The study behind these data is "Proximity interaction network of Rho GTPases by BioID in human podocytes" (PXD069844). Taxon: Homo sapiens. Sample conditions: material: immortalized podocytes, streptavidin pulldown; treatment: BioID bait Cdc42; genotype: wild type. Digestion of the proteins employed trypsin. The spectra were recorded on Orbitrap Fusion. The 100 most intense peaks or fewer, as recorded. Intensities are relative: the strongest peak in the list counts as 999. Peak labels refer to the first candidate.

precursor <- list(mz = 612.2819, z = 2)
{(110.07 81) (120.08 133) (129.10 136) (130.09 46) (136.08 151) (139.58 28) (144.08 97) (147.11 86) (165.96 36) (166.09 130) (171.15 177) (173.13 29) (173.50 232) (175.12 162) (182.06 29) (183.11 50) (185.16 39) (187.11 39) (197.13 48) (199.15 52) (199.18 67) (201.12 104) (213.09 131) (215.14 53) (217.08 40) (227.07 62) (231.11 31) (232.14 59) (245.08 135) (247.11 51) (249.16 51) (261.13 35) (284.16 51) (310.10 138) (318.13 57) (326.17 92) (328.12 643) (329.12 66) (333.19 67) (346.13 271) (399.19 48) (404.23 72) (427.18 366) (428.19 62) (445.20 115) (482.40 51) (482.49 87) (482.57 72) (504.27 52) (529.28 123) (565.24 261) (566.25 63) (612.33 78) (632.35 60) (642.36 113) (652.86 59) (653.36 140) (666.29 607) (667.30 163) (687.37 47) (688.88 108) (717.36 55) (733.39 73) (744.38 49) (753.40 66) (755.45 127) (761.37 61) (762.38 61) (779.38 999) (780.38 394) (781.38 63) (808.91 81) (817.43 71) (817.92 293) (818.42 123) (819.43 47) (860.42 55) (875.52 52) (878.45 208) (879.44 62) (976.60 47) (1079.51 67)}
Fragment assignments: 175.12 [y1 +R], 232.14 [y2 +G], 333.19 [y3 +T], 404.23 [y4 +A], 565.24 [y5 +C(cm)], 666.29 [y6 +T], 779.38 [y7 +L], 878.45 [y8 +V], 245.08 [b2 +(fo)-SE], 346.13 [b3 +T], 445.20 [b4 +V], 761.37 [y7-H2O], 860.42 [y8-H2O], 227.07 [b2-H2O], 328.12 [b3-H2O], 427.18 [b4-H2O], 217.08 [a2], 318.13 [a3], 173.13 [int. TV-CO], 183.11 [int. TV-H2O], 197.13 [int. LT-H2O], 201.12 [int. TV], 215.14 [int. LT], 329.12 [b3-H2O isotope], 428.19 [b4-H2O isotope], 566.25 [y5 isotope], 667.30 [y6 isotope], 762.38 [y7-H2O isotope], 780.38 [y7 isotope], 781.38 [y7 2nd isotope]
Candidate: (fo)-SETVLTC(cm)ATGR
Confidence in the match: fairly high
Lower-ranked matches: S(fo)ETVLTC(cm)ATGR (very low)
The fragments leave the site open.
Modifications: formylation on the N-terminus and carboxymethylation on C7
Elemental formula: C48H82N14O21S
Calculated mass: 1222.5500 Da
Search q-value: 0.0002
Organism: Homo sapiens
Precursor neutral mass: 1222.549 Da